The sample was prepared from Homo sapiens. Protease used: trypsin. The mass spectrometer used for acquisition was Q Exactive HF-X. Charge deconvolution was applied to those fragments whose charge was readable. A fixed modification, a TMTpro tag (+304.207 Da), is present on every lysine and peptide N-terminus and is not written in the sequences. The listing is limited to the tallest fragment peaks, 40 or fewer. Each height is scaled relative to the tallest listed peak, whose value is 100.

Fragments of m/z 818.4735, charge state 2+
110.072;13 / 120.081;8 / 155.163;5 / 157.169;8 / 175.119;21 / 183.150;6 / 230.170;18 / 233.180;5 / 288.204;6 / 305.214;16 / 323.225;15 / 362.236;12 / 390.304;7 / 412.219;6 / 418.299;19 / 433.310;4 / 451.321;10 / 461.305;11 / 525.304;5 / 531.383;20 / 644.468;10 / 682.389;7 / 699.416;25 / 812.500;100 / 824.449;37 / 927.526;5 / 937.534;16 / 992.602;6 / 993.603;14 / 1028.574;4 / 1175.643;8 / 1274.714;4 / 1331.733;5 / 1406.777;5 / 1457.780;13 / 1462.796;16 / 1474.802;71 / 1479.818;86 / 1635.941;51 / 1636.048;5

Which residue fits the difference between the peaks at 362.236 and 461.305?
For a gap of 99.069, the match is valine (V), with residue mass 99.068.

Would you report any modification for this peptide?
No reportable modification.

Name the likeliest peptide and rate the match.
GVFTDIPISNIR - 0.99

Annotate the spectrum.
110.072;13 unknown / 120.081;8 immonium F / 155.163;5 unknown / 157.169;8 unknown / 175.119;21 y1 / 183.150;6 unknown / 230.170;18 unknown / 233.180;5 unknown / 288.204;6 y2 / 305.214;16 tag ion / 323.225;15 unknown / 362.236;12 b1 / 390.304;7 unknown / 412.219;6 int. PISN / 418.299;19 unknown / 433.310;4 a2 / 451.321;10 unknown / 461.305;11 b2 / 525.304;5 int. PISNI / 531.383;20 unknown / 644.468;10 unknown / 682.389;7 y6-NH3 / 699.416;25 y6 / 812.500;100 y7 / 824.449;37 b5 / 927.526;5 y8 / 937.534;16 b6 / 992.602;6 unknown / 993.603;14 unknown / 1028.574;4 y9 / 1175.643;8 y10 / 1274.714;4 y11 / 1331.733;5 unknown / 1406.777;5 unknown / 1457.780;13 unknown / 1462.796;16 unknown / 1474.802;71 unknown / 1479.818;86 unknown / 1635.941;51 precursor / 1636.048;5 unknown